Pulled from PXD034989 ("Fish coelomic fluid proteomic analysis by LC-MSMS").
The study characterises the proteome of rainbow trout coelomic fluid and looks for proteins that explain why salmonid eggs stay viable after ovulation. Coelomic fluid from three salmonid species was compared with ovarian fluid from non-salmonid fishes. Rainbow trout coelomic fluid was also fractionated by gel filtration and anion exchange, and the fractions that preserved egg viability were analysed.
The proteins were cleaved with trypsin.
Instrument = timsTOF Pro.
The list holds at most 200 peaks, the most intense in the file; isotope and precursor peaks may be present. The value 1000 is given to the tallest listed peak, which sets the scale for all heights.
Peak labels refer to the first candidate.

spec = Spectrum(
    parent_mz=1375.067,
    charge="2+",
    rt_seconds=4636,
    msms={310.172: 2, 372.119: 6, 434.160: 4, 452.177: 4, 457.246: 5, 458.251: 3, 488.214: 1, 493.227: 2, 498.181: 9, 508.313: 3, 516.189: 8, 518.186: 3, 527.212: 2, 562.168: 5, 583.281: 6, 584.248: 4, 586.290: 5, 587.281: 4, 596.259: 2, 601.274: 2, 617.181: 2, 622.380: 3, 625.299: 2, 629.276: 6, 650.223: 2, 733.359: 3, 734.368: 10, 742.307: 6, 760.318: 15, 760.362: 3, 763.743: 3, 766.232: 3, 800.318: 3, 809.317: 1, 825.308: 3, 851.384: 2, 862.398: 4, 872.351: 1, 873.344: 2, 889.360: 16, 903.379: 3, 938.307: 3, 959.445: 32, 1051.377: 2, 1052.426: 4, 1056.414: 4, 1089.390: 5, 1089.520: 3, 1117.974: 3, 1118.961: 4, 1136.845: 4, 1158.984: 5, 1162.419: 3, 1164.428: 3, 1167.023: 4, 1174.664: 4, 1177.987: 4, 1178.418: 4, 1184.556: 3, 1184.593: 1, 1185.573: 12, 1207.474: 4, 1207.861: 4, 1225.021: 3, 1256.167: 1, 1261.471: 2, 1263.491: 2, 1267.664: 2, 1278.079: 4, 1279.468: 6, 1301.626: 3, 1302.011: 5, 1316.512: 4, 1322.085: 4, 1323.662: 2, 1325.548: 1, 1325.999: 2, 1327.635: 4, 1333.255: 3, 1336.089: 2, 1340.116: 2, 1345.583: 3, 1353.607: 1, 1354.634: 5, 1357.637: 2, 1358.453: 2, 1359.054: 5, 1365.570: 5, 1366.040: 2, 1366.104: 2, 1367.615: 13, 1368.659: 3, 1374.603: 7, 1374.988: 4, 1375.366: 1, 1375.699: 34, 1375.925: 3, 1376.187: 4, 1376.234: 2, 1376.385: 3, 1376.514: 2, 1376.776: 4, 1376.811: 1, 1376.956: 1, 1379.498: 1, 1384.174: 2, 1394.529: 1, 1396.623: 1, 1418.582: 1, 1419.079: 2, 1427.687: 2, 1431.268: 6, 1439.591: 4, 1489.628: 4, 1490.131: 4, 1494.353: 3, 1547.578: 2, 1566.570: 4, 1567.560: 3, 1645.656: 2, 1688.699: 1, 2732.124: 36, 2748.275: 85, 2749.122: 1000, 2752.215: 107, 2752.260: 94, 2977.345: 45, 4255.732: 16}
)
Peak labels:
310.172	y2
457.246	y3
498.181	b5-H2O
516.189	b5
586.290	y4
629.276	b6
733.359	y5
742.307	b7-H2O
760.318	b7
862.398	y6
889.360	b8
959.445	y7
1052.426	y17-NH3++
1167.023	y19++
1178.418	b10
1184.556	y9
1261.471	b11-H2O
1279.468	b11
1302.011	y22-NH3++
1366.040	precursor-H2O++
1394.529	b12
1547.578	b14-H2O
2749.122	precursor
Rank 1: EGDDVLMEC[Carbamidomethyl]ETDGNPQPEFEFYK [0.60]
Observed mass: 2748.119 Da